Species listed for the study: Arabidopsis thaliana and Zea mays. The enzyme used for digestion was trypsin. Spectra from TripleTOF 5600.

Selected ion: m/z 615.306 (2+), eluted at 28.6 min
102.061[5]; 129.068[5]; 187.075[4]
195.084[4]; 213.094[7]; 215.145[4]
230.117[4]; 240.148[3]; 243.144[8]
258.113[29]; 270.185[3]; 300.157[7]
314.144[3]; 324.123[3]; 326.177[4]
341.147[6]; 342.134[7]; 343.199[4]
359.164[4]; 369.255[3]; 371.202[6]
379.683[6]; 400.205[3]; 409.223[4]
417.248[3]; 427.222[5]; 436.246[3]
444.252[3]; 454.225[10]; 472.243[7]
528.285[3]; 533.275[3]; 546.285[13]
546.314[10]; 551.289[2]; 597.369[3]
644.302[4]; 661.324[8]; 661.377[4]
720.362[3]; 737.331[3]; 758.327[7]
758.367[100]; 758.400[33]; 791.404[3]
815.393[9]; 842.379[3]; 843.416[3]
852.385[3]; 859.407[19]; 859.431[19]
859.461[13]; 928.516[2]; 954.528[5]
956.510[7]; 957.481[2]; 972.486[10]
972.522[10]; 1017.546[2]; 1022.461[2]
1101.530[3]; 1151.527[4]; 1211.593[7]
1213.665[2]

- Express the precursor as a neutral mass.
  It comes to 1228.597 Da, via (m/z − 1.00728) × 2.

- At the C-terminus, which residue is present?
  Arginine (R).

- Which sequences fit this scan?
  AGELTPDELER [0.99]

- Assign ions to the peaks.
  129.068 -> b2, 187.075 -> int(GE), 230.117 -> a3, 258.113 -> b3, 300.157 -> int(GEL), 324.123 -> int(PDE-H2O), 342.134 -> int(PDE), 343.199 -> a4, 371.202 -> b4, 379.683 -> y6 2+, 400.205 -> y3-NH3, 417.248 -> y3, 427.222 -> int(LTPD), 444.252 -> a5, 454.225 -> b5-H2O, 472.243 -> b5, 528.285 -> y4-H2O, 546.285 -> y4, 551.289 -> y9 2+, 644.302 -> y5-NH3, 661.324 -> y5, 758.367 -> y6, 842.379 -> y7-NH3, 859.407 -> y7, 954.528 -> y8-H2O, 972.486 -> y8, 1101.530 -> y9

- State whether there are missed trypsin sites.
  Count: 0.

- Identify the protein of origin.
  40S ribosomal protein S18 (RPS18A_1, A0A3L6ET84, Zea mays), residues 71 to 81 (shared; other genes: 2).